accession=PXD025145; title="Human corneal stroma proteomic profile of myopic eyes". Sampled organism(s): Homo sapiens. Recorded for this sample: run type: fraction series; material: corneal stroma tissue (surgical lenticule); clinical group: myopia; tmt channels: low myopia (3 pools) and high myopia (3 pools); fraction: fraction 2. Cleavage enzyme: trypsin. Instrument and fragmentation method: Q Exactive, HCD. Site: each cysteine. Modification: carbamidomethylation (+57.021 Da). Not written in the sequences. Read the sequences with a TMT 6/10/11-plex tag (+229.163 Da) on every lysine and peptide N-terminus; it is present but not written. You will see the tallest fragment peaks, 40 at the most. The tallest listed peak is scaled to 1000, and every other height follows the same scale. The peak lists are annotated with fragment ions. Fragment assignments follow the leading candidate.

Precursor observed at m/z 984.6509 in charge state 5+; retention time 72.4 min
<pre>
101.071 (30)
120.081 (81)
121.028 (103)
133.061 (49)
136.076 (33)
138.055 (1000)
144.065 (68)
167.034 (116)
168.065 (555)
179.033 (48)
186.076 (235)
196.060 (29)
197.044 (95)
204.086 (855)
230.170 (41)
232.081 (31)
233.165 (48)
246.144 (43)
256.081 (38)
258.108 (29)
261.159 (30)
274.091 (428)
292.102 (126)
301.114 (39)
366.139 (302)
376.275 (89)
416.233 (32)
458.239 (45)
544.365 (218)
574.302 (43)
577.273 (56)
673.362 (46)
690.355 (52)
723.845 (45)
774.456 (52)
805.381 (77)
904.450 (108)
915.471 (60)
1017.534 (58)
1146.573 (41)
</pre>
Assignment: unidentified